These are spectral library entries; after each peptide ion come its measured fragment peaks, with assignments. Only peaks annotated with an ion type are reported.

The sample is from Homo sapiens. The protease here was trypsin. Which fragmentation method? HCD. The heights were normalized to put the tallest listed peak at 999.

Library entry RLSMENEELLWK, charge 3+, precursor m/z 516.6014
129.102 136 y1-H2O
130.087 126 y1-NH3
147.113 276 y1
159.092 418 immonium W
173.129 591 int LS-CO
201.124 128 int LS
333.193 999 y2
357.225 669 b3
446.277 521 y3
460.271 268 a4
488.266 867 b4
559.362 514 y4
589.311 139 a5
617.304 844 b5
688.404 584 y5
731.349 598 b6
860.395 246 b7
972.413 437 b8-NH3
Certainty: firm, 99%

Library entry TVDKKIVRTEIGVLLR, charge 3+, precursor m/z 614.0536
173.129 616 a2
175.120 106 y1
199.181 92 int LL-CO
201.124 211 b2
227.176 76 int LL
244.130 179 int DK
316.151 130 b3
509.005 315 y13(3+)
547.348 484 y14(3+)
557.378 101 y5
572.344 71 b5
578.368 121 y10(2+)
580.372 109 y15(3+)
585.843 97 b10(2+)
608.051 289 precursor-H2O(3+)
608.382 427 precursor-NH3(3+)
634.908 419 y11(2+)
670.462 98 y6
698.956 614 y12(2+)
763.004 319 y13(2+)
763.508 331 y13(2+)+i
820.518 999 y14(2+)
833.526 31 b15(2+)
900.552 78 y8
Certainty: firm, 99%